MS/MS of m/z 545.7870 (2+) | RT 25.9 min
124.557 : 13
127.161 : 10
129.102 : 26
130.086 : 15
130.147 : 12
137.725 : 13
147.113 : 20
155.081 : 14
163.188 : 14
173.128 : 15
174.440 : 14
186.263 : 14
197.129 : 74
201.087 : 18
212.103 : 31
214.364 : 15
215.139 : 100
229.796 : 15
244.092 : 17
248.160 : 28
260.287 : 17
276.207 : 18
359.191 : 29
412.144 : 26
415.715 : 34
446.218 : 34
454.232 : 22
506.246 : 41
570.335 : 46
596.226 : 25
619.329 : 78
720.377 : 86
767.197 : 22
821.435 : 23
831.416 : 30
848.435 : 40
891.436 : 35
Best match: EIQTLEETK
Match probability: 0.99
Alternative assignments: none found
Modifications: none
Elemental formula: C46H79N11O19
Mass error: +3.7 ppm
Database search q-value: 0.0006
Protein: Pilus assembly protein PilN (THSYN_10325, A0A2K8U7B4)
Taxon: Candidatus Thiodictyon
Order taken from the database: E1-I2
What each peak is: 129.102 y(1)-H2O, 130.086 y(1)-NH3, 147.113 y(1), 215.139 a(2), 248.160 y(2), 359.191 y(3)-H2O, 415.715 y(7)-H2O²⁺, 454.232 b(4)-H2O, 506.246 y(4), 619.329 y(5), 720.377 y(6), 831.416 y(7)-NH3, 848.435 y(7)

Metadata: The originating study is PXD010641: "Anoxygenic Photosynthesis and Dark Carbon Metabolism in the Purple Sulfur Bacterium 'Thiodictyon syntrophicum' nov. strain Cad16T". Sample species: Candidatus Thiodictyon syntrophicum str. Cad16. The sample: strain: Cad16T; genome: GCA_002813775.1; material: cells from in situ dialysis bag culture; medium: autotrophic Pfennig's medium II; setting: Lake Cadagno chemocline, in situ. Protein digestion was performed with trypsin. Peptides were fragmented with HCD and the spectra were recorded on Q Exactive.